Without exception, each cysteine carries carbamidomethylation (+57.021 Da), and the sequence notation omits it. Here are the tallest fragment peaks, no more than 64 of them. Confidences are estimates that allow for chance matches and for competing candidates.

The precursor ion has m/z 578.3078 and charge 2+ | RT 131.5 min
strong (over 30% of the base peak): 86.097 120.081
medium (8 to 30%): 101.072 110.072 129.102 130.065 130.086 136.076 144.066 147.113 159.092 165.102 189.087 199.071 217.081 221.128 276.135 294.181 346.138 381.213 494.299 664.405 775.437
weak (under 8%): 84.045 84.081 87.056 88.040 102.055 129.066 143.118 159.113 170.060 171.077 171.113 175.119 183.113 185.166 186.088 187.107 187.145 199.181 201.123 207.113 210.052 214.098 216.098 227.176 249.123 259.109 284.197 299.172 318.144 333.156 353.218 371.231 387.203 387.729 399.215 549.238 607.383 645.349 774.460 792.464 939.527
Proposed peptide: DTFQGIISFK (very strong)
Calculated monoisotopic mass: 1154.5972 Da | Bonds covered: 8 of 9 | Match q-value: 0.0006 | Protein: p-GlycoProtein related (pgp-5, Q17645) | Location: 368-377 | Protein's organism: Caenorhabditis elegans | Order taken from the database: D1-T2
Fragment matches: 147.113 (y1), 294.181 (y2), 381.213 (y3), 494.299 (y4), 607.383 (y5), 664.405 (y6), 792.464 (y7), 939.527 (y8), 217.081 (b2), 129.102 (y1-H2O), 130.086 (y1-NH3), 774.460 (y7-H2O), 775.437 (y7-NH3), 387.729 (y7-H2O(2+)), 199.071 (b2-H2O), 346.138 (b3-H2O), 88.040 (a1), 189.087 (a2), 143.118 (int. GI-CO), 171.113 (int. GI), 183.113 (int. IS-H2O), 186.088 (int. QG), 199.181 (int. II-CO), 201.123 (int. IS), 221.128 (int. TF-CO), 227.176 (int. II), 249.123 (int. TF), 276.135 (int. FQ), 284.197 (int. GII), 299.172 (int. QGI), 333.156 (int. FQG), 371.231 (int. GIIS), 84.045 (imm(Q-NH3)), 84.081 (imm(K-NH3)), 86.097 (imm(L/I)), 101.072 (imm(Q)), 120.081 (imm(F))

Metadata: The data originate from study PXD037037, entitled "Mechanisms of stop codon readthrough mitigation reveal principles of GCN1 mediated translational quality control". The study covers Caenorhabditis elegans and Homo sapiens. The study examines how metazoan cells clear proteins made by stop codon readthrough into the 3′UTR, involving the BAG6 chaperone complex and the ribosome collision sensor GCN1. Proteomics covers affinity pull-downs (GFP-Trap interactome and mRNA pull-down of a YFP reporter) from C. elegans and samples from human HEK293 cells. Protein digestion was performed with trypsin. Acquisition details: instrument Q Exactive HF, fragmentation HCD.